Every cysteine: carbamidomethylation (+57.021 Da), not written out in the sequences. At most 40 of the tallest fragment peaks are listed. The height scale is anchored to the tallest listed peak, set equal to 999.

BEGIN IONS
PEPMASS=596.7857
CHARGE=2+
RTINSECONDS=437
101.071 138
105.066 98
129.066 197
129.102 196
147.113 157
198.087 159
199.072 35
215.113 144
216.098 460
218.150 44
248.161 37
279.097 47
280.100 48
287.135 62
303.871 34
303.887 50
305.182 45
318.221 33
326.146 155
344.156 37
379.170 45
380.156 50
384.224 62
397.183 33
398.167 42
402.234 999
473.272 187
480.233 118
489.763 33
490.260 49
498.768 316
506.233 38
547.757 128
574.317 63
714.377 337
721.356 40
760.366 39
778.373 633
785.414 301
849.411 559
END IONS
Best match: GASQAGM[Oxidation]TAPGTK 99%
Chemical formula: C47H81N15O19S; Theoretical neutral mass: 1191.5554 Da; Protein: Calponin-1 (CNN1, P51911); Residues: 213-225; Measured neutral mass: 1191.557 Da
Peak annotations:
101.071: a2
129.066: b2
129.102: y1-18
147.113: y1
198.087: b3-18
216.098: b3
248.161: y2
287.135: internal ASQ
305.182: y3
326.146: b4-18
344.156: b4
384.224: y4-18
397.183: b5-18
398.167: b5-17
402.234: y4
473.272: y5
480.233: y10-18^2+
574.317: y6
714.377: y8-64
721.356: y7
760.366: y8-18
778.373: y8
785.414: y9-64
849.411: y9

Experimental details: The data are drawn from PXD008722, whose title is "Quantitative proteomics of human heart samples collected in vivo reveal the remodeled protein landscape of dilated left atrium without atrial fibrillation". Material from Homo sapiens was analysed. Recorded for this sample: material: right atrium biopsy; clinical group: mitral valve regurgitation; fraction: 5. Digestion enzyme: trypsin. Run on Q Exactive, fragmented with HCD.